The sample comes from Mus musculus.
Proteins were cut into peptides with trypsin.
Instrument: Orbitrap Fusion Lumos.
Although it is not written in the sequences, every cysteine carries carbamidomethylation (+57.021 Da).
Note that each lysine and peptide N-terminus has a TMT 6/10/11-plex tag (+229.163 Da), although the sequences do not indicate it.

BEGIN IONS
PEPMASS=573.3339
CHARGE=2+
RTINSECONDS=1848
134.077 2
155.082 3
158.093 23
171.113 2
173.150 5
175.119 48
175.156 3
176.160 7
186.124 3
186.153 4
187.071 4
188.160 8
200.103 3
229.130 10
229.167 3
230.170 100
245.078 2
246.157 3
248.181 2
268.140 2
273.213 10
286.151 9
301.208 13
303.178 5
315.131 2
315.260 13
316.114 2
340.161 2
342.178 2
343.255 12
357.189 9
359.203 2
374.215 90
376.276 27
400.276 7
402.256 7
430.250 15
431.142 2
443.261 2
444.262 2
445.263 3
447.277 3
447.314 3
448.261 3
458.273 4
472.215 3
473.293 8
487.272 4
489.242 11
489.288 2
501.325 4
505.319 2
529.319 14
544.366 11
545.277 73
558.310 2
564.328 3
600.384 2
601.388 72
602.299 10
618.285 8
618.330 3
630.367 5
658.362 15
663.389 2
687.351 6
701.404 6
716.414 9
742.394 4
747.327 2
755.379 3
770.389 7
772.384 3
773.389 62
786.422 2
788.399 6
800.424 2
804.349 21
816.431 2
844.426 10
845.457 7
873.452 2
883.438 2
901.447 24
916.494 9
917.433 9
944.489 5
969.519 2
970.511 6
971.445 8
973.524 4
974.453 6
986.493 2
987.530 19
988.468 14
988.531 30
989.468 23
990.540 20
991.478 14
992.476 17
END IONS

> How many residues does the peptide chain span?
7 residues in total.

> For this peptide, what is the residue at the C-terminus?
Residue: lysine (K).

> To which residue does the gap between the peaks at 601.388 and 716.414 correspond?
Spacing 115.026 -> aspartate (D), residue mass 115.027.

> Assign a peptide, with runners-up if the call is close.
AEDGPAK (99%)

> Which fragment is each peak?
- 376.28: y1
- 447.31: y2
- 544.37: y3
- 601.39: y4
- 716.41: y5
- 845.46: y6
- 301.21: b1
- 430.25: b2
- 545.28: b3
- 602.30: b4
- 770.39: b6
- 273.21: a1
- 402.26: a2
- 742.39: a6
- 564.33: precursor-H2O(2+)
- 230.17: cleaved tag
Looks chimeric with: LGEEDAGAR [z=2] - y1 175.12, y2 246.16, y3 303.18, y4 374.22, b2 400.28, y5 489.24, b3 529.32, y6 618.29, b4 658.36, y7 747.33, b5 773.39, y8 804.35, b6 844.43, b7 901.45